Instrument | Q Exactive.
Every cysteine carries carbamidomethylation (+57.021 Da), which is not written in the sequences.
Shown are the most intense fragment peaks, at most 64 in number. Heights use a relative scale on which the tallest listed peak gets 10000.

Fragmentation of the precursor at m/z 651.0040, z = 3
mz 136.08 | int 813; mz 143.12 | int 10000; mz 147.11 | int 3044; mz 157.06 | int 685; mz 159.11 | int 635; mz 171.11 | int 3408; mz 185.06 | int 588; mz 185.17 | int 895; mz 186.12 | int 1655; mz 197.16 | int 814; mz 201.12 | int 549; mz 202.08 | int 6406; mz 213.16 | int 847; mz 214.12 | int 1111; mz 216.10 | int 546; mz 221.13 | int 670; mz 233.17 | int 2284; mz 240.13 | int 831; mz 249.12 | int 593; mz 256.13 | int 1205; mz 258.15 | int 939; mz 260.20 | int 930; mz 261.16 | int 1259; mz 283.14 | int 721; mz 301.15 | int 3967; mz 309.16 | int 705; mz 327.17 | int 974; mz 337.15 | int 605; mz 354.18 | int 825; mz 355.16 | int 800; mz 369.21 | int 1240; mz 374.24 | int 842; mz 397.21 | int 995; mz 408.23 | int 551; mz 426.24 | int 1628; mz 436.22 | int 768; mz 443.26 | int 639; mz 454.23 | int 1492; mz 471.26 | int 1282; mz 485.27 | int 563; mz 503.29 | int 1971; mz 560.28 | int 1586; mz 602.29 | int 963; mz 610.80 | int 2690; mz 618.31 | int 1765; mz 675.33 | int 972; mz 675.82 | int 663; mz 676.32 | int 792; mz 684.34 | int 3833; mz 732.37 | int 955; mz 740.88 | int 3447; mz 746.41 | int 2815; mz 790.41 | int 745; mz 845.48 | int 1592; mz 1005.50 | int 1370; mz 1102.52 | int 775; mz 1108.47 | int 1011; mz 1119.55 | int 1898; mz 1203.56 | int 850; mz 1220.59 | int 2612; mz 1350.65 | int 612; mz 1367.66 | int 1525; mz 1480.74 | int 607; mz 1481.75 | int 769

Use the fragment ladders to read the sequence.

The precursor sits at m/z 651.0040 with charge 3+, so the neutral mass is 1949.990 Da.

y ladder, read from the C-terminal end, beginning with water plus a proton (19.018):
y1 147.11: +128.09 = K
y2 260.20: +113.09 = L/I
y3 374.24: +114.04 = N
y4 503.29: +129.05 = E
y5 618.31: +115.02 = D
y6 746.41: +128.10 = K
y7 845.48: +99.07 = V
y8 1005.50: +160.02 = C(+57.02)
y9 1119.55: +114.05 = N
y10 1220.59: +101.04 = T
y11 1367.66: +147.07 = F
y12 1480.74: +113.08 = L/I
MH+ - last y ion: 470.26 = a gap, not read here

The b series goes from the N-terminus, and its starting value is a proton (1.007):
b2 171.11: +170.10 = a gap that fits A + V, or G + L/I (order open)
b3 258.15: +87.04 = S
b5 471.26: +213.11 = a gap that fits G + R, or N + V (order open)

That gives [170.10 Da]S[213.11 Da]LFTNCVKDENLK; these steps do not settle the rest. Each L may be isoleucine.

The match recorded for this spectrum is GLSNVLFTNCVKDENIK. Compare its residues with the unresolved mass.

170.10: GL, 170.106 by calculation
213.11: NV, 213.111 by calculation
Whole peptide: calculated 1949.988 Da, measured 1949.990.

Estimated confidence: firm, 99%
Interpreted peaks:
ion	m/z
a2	143.12
internal SN	202.08
internal SNV	301.15
y11^2	684.34
y12^2	740.88
b2	171.11
y1	147.11
y6	746.41
y10^2	610.80
y10	1220.59
internal LF-CO	233.17
y4	503.29
y9	1119.55
y5	618.31
internal NV-CO	186.12
y7	845.48
y9^2	560.28
y11	1367.66
b5-NH3	454.23
y8	1005.50
b5	471.26
internal LF	261.16
internal NV	214.12
y11-H2O^2	675.33
y10-NH3^2	602.29
b3	258.15
y2	260.20
internal VL-CO	185.17
y10-NH3	1203.56
internal VL	213.16
y3	374.24
b3-H2O	240.13
b4-H2O	354.18
b4-NH3	355.16
y11-NH3^2 isotope	676.32
y9-NH3	1102.52
y12 isotope	1481.75
y13^2	790.41
internal SNV-H2O	283.14
internal FT-CO	221.13
y11-NH3^2	675.82
a5	443.26
y11-NH3	1350.65
y12	1480.74
internal FT	249.12
y4-H2O	485.27
internal LS	201.12
internal TN	216.10